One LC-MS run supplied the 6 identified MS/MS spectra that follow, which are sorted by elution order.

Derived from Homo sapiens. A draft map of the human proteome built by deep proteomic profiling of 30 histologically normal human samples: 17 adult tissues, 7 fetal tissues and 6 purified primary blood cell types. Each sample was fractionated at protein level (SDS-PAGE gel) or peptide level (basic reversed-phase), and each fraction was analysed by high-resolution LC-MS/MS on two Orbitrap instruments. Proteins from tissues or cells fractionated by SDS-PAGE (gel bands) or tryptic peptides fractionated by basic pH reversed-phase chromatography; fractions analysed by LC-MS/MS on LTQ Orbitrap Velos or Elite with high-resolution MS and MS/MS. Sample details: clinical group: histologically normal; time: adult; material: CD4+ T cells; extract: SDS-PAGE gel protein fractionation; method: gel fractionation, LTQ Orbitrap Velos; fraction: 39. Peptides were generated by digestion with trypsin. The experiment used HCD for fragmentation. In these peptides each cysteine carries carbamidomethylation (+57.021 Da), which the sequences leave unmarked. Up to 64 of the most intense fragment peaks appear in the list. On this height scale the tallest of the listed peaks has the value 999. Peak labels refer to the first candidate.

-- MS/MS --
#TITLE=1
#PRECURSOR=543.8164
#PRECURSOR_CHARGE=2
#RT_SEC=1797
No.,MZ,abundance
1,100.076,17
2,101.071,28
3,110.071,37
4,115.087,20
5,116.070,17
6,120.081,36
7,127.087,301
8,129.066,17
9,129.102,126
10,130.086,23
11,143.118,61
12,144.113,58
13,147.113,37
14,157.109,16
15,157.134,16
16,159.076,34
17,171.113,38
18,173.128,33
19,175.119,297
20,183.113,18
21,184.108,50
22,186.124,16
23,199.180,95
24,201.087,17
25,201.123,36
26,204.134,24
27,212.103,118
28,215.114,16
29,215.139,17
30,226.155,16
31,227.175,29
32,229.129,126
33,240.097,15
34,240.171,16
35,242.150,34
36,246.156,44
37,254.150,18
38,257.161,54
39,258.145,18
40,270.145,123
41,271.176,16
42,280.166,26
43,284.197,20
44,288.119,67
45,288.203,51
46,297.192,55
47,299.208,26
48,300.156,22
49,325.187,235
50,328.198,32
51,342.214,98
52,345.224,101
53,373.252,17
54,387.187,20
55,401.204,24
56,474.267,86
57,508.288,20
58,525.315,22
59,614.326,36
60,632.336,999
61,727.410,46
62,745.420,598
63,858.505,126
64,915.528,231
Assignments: 175.119 y1 +R | 246.156 y2 +A | 345.224 y3 +V | 474.267 y4 +E | 632.336 y6 +SA | 745.420 y7 +L | 858.505 y8 +L | 915.528 y9 +G | 229.129 b2 +[+43.0058]-KG | 342.214 b3 +L | 157.109 y1-H2O | 328.198 y3-NH3 | 614.326 y6-H2O | 727.410 y7-H2O | 212.103 b2-NH3 | 325.187 b3-NH3 | 144.113 a1 | 143.118 GL-CO internal | 159.076 SA internal | 171.113 GL internal | 173.128 LS-CO internal | 183.113 LS-H2O internal | 199.180 LL-CO internal | 201.087 AE internal | 201.123 LS internal | 227.175 LL internal | 284.197 GLL internal | 288.119 SAE internal | 300.156 AEV internal | 387.187 SAEV internal | 401.204 LSAE internal
Peptide: [+43.0058]-KGLLSAEVAR (98%)
Formula: C46H83N15O15
Bonds covered: 8 of 9
Order not shown by the fragments: S5-A6

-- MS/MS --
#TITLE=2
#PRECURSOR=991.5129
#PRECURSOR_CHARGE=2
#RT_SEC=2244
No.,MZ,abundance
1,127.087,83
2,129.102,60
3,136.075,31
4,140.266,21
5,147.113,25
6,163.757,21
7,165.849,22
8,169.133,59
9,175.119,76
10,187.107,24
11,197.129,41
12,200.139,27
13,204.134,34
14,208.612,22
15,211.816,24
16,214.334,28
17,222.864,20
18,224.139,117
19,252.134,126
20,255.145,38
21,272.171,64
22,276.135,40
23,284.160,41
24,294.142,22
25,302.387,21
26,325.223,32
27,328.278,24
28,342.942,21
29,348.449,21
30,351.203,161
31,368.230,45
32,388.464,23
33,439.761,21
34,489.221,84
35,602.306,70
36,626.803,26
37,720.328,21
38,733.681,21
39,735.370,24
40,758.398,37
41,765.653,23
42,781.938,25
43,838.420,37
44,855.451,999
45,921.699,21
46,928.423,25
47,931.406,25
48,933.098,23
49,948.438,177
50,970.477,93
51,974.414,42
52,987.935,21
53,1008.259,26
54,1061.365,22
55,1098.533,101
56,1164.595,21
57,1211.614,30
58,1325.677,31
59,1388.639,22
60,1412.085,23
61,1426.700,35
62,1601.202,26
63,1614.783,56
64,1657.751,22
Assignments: 175.119 y1 +R | 272.171 y2 +P | 489.221 y4 +GC | 602.306 y5 +L | 758.398 y7 +GV | 855.451 y8 +P | 970.477 y9 +D | 1098.533 y10 +Q | 1211.614 y11 +L | 1325.677 y12 +N | 1426.700 y13 +T | 1614.783 y15 +ST | 368.230 b3 +[+43.0058]-KPV | 255.145 y2-NH3 | 838.420 y8-NH3 | 252.134 b2-NH3 | 351.203 b3-NH3 | 169.133 PV-CO internal | 187.107 VS internal | 197.129 PV internal | 284.160 PVS internal
Peptide: [+43.0058]-KPVSTTNLQDPGVLGCPR (98%)
Formula: C83H140N26O28S
Bonds covered: 12 of 17
Order not shown by the fragments: K1-V3, S4-T5, G12-V13, G15-C16

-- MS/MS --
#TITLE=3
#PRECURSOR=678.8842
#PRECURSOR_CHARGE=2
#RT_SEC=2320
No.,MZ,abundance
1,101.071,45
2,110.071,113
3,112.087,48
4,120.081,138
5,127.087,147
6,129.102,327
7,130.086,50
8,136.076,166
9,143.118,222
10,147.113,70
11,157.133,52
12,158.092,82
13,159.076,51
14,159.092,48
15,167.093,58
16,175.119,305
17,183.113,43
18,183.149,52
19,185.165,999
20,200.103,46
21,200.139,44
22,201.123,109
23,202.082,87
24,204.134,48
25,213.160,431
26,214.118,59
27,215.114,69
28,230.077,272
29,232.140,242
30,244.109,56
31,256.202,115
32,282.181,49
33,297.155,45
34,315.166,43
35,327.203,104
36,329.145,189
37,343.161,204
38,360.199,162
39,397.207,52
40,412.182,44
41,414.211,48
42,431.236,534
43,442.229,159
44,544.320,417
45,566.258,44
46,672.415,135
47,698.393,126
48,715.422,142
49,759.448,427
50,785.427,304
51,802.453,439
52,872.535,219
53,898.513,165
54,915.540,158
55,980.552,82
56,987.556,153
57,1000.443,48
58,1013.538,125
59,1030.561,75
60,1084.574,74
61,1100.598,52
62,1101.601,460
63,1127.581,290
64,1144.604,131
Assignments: 175.119 y1 +R | 232.140 y2 +G | 360.199 y3 +Q | 431.236 y4 +A | 544.320 y5 +I | 715.422 y6 +K[+43.0058] | 802.453 y7 +S | 915.540 y8 +L | 1030.561 y9 +D | 1144.604 y10 +N | 213.160 b2 +LV | 327.203 b3 +N | 442.229 b4 +D | 158.092 y1-NH3 | 215.114 y2-NH3 | 414.211 y4-NH3 | 698.393 y6-NH3 | 785.427 y7-NH3 | 898.513 y8-NH3 | 1013.538 y9-NH3 | 1127.581 y10-NH3 | 185.165 a2 | 183.113 LS-H2O internal | 200.103 AQ internal | 201.123 LS internal | 202.082 ND-CO internal | 214.118 VN internal | 230.077 ND internal | 329.145 VND internal | 343.161 NDL internal | 101.071 imm Q | 112.087 imm R-NH3
Peptide: LVNDLSK[+43.0058]IAQGR (99%)
Formula: C57H101N19O19
Bonds covered: 10 of 11
Order not shown by the fragments: L1-V2

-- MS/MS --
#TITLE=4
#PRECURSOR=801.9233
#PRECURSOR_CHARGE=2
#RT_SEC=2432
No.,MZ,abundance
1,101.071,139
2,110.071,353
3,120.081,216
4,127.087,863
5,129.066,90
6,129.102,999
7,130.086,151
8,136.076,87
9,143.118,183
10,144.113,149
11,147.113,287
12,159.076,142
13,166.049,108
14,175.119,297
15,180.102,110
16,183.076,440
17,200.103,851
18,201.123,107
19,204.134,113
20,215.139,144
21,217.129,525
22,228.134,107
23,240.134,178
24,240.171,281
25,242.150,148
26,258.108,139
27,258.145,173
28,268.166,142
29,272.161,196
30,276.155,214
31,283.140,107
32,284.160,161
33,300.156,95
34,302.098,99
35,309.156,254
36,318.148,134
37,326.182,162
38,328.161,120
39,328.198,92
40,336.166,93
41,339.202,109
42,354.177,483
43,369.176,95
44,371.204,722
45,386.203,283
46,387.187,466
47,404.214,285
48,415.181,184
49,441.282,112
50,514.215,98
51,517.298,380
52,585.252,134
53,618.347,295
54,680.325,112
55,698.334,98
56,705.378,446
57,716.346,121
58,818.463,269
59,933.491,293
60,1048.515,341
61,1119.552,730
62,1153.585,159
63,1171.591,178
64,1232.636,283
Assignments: 147.113 y1 +K | 276.155 y2 +E | 404.214 y3 +Q | 517.298 y4 +L | 618.347 y5 +T | 705.378 y6 +S | 818.463 y7 +L | 933.491 y8 +D | 1048.515 y9 +D | 1119.552 y10 +A | 1232.636 y11 +L | 200.103 b2 +AQ | 371.204 b3 +K[+43.0058] | 129.102 y1-H2O | 130.086 y1-NH3 | 258.145 y2-H2O | 386.203 y3-H2O | 387.187 y3-NH3 | 183.076 b2-NH3 | 354.177 b3-NH3 | 201.123 LS internal | 215.139 TL internal | 242.150 LQ internal | 258.108 QE internal | 300.156 LAD internal | 302.098 ADD internal | 415.181 LADD internal | 101.071 imm Q
Peptide: AQK[+43.0058]LADDLSTLQEK (85%); [+43.0058]-AQKLADDLSTLQEK (15%)
Formula: C67H115N19O26
Bonds covered: 12 of 13
Order not shown by the fragments: A1-Q2

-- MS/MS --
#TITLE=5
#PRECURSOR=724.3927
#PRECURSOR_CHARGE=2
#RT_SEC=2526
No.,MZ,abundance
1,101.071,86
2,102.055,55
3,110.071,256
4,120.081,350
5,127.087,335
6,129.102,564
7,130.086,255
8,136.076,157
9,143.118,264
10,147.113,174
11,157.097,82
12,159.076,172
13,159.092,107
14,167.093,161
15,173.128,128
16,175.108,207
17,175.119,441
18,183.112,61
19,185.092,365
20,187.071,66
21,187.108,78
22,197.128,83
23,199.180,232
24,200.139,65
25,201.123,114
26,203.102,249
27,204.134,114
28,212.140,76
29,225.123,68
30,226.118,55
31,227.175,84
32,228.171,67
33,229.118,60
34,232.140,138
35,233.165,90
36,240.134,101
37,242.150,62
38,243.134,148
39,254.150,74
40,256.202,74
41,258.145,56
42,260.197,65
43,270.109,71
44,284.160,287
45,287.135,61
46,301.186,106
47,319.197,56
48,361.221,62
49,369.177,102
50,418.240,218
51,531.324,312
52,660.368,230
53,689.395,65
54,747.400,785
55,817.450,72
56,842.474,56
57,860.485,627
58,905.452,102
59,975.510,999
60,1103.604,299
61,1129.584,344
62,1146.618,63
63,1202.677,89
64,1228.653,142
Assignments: 175.119 y1 +R | 361.221 y3 +SV | 418.240 y4 +G | 531.324 y5 +L | 660.368 y6 +E | 747.400 y7 +S | 860.485 y8 +L | 975.510 y9 +D | 1146.618 y10 +K[+43.0058] | 203.102 b2 +TT | 842.474 y8-H2O | 1129.584 y10-NH3 | 1228.653 y11-NH3 | 185.092 b2-H2O | 284.160 b3-H2O | 175.108 a2 | 173.128 TV-CO internal | 183.112 TV-H2O internal | 187.108 SV internal | 201.123 TV internal | 225.123 EL-H2O internal | 229.118 DL internal | 240.134 LGS-H2O internal | 243.134 EL internal | 258.145 LGS internal | 287.135 K[+43.0058]D internal | 102.055 imm E
Peptide: TTVK[+43.0058]DLSELGSVR (90%); [+43.0058]-TTVKDLSELGSVR (5%)
Formula: C60H106N18O23
Bonds covered: 10 of 12
Order not shown by the fragments: S11-V12

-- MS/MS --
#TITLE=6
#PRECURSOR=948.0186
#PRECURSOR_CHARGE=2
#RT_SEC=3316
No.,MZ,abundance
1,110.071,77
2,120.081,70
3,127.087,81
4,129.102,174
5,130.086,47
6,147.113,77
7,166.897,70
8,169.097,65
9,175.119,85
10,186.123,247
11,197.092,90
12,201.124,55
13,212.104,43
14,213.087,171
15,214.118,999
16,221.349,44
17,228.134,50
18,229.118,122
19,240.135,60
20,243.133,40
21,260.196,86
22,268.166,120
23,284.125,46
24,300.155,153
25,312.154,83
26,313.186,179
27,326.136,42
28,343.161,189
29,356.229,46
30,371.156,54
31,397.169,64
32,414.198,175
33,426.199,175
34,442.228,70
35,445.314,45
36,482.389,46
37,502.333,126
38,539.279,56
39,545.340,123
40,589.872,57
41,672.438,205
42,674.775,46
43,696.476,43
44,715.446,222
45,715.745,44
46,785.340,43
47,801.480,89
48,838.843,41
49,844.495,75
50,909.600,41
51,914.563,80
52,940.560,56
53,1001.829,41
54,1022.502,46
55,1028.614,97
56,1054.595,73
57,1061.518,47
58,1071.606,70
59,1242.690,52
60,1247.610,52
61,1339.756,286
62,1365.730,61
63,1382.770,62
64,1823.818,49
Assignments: 147.113 y1 +K | 260.196 y2 +L | 445.314 y4 +GK | 502.333 y5 +G | 672.438 y7 +GL | 801.480 y8 +E | 914.563 y9 +L | 1028.614 y10 +N | 1339.756 y13 +PDV | 129.102 y1-H2O | 130.086 y1-NH3
Peptide: [+43.0058]-VNVEAPDVNLEGLGGKLK (90%); VNVEAPDVNLEGLGGK[+43.0058]LK (5%)
Formula: C82H139N23O28
Bonds covered: 9 of 17
Order not shown by the fragments: V1-A5, P6-V8, G12-L13, G15-K16